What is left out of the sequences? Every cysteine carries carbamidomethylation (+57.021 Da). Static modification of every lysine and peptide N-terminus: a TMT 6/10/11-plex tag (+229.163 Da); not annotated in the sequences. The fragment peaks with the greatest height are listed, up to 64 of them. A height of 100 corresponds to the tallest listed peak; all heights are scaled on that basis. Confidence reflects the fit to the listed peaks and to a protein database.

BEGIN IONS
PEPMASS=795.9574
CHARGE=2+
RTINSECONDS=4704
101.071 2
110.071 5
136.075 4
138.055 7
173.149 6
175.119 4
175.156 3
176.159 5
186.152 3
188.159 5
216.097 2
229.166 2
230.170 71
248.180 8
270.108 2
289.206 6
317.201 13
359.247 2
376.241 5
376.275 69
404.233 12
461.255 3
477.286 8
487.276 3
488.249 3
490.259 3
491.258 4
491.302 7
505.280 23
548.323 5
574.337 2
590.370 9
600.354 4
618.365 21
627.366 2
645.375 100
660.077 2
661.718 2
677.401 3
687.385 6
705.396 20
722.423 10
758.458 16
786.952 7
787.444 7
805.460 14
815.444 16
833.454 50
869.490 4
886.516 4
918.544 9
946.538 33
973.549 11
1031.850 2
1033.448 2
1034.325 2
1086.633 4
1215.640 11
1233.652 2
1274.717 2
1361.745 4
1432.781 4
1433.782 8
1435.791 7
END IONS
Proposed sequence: SSTLSQLPGDK
Certainty: 99%
PTMs: only the fixed ones; Elemental formula: C63[13C]8H121N15[15N]2O23; Calculated mass: 1589.9030 Da; Share of listed intensity explained: 84%; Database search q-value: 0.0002; Taxon: Mus musculus; Measured neutral mass: 1589.900 Da
Ions assigned:
  376.275 y(1)
  491.302 y(2)
  548.323 y(3)
  645.375 y(4)
  758.458 y(5)
  886.516 y(6)
  973.549 y(7)
  487.276 y(7)++
  1086.633 y(8)
  1274.717 y(10)
  317.201 b(1)
  404.233 b(2)
  505.280 b(3)
  618.365 b(4)
  705.396 b(5)
  833.454 b(6)
  946.538 b(7)
  1215.640 b(10)
  359.247 y(1)-NH3
  627.366 y(4)-H2O
  869.490 y(6)-NH3
  600.354 b(4)-H2O
  687.385 b(5)-H2O
  815.444 b(6)-H2O
  289.206 a(1)
  376.241 a(2)
  477.286 a(3)
  590.370 a(4)
  677.401 a(5)
  805.460 a(6)
  918.544 a(7)
  786.952 p-H2O++
  787.444 p-NH3++
  216.097 internal SQ
  270.108 internal PGD
  101.071 imm Q
  230.170 intact tag

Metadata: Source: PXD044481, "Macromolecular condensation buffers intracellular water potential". Source organism: Mus musculus. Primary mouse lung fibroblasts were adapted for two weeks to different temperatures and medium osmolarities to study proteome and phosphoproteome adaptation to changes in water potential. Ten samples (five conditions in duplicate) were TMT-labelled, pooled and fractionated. Recorded for this sample: material: primary lung fibroblasts; tmt channels: control, hypoosmotic, hyperosmotic, low temperature, high temperature (duplicates) mixed in one run. Peptides were generated by digestion with trypsin. Spectra were recorded on Q Exactive using HCD fragmentation.